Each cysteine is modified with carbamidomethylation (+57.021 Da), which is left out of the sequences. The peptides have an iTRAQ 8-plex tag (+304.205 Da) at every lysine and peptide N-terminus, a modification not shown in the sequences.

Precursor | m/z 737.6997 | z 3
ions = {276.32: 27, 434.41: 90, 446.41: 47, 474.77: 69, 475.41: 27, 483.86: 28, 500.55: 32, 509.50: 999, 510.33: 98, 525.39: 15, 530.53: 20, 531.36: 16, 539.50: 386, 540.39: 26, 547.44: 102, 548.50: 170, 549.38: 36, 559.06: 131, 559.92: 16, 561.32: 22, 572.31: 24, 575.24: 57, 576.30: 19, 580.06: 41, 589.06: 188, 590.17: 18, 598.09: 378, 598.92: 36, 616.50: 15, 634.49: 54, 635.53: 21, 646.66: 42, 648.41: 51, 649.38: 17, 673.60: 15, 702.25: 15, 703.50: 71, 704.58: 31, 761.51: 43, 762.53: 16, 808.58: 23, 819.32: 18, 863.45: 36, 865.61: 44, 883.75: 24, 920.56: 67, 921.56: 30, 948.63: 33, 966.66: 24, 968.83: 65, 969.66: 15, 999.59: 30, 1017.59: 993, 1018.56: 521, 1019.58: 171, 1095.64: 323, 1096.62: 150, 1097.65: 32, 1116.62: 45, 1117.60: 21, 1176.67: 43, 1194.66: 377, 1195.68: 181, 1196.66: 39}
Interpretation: ELSSSGTEVPGCQEGLTR
Confidence: 0.99
Runners-up: n/a
Mods: only the fixed ones
Elemental formula: C83[13C]7H151N26[15N]O35S
Monoisotopic mass: 2210.0792 Da
Share of listed intensity explained: 76%
Backbone bonds with an ion: 12 of 17
Protein match: E3 ubiquitin-protein ligase BRE1B (Rnf40, Q8CJB9)
Location: 117-134
Fragment assignments: y2 = 276.32 | y4 = 446.41 | y7 = 863.45 | y8 = 920.56 | y9 = 1017.59 | y9^2 = 509.50 | y10 = 1116.62 | y10^2 = 559.06 | b1 = 434.41 | b2 = 547.44 | b3 = 634.49 | b5 = 808.58 | b6 = 865.61 | b7 = 966.66 | b8 = 1095.64 | b8^2 = 548.50 | b9 = 1194.66 | b9^2 = 598.09 | b14^2 = 883.75 | y9-H2O = 999.59 | b7-H2O = 948.63 | b9-H2O = 1176.67 | b9-H2O^2 = 589.06 | b3+i = 635.53 | y8+i = 921.56 | y9+i = 1018.56 | b8+i = 1096.62 | y10+i = 1117.60 | b9+i = 1195.68

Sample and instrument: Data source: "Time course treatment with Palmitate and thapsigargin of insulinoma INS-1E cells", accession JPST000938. Organism: Rattus rattus. The sample: material: INS-1E insulinoma cells; strain: INS-1E. The sample was digested using trypsin. The fragmentation method was CID, and the measurements were made on LTQ Orbitrap Velos. Fragments were measured at unit resolution, so match them within 0.5 m/z.